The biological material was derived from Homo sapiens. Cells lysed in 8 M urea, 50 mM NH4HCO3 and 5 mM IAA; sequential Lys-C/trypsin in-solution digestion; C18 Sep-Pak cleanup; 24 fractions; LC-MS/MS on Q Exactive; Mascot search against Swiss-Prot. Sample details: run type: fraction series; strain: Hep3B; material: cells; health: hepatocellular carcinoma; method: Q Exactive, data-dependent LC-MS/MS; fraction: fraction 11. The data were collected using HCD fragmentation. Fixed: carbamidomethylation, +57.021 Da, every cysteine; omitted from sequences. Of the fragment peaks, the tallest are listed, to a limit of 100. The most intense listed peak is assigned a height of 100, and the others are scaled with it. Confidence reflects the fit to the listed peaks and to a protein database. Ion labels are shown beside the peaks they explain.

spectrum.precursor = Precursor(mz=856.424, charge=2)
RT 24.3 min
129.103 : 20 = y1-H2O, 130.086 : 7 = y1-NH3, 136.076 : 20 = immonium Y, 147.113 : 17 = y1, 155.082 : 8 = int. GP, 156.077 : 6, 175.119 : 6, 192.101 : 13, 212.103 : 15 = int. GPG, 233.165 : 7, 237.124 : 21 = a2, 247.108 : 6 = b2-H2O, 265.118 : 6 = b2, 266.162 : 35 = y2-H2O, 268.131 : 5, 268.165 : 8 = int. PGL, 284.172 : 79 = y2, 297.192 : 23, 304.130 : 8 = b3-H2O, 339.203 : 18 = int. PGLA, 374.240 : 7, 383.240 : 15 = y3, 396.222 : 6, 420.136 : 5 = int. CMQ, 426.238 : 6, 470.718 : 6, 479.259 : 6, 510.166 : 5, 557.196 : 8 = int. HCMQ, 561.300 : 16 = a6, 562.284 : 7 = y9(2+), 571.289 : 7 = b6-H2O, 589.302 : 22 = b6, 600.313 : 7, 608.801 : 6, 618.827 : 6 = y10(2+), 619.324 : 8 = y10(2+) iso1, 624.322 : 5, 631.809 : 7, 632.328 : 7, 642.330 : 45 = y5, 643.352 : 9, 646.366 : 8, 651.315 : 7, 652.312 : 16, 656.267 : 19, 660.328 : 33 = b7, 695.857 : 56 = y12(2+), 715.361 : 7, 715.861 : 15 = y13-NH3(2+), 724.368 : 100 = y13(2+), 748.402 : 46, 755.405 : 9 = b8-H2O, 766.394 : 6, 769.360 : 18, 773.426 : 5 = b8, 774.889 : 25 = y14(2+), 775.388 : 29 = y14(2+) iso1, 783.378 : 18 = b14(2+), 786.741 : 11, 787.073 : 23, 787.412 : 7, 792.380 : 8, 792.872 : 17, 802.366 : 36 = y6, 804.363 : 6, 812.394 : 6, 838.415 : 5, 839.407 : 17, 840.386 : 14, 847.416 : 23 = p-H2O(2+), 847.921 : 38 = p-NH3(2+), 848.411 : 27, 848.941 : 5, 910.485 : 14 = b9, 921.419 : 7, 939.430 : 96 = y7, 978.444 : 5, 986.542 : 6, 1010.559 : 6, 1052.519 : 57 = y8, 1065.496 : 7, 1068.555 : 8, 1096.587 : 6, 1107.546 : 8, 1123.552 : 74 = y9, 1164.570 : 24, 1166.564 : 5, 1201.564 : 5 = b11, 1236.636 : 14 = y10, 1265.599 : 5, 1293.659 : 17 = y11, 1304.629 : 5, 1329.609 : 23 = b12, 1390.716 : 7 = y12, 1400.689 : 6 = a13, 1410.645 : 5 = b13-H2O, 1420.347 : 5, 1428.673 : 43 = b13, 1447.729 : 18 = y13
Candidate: YTGPGLAIHCMQVHK
Reliability: 99%
Mods: only the fixed ones; Formula: C75H118N22O20S2; Calculated monoisotopic mass: 1710.8334 Da; Bond coverage: 14 of 14; Species: Homo sapiens; Measured neutral mass: 1710.833 Da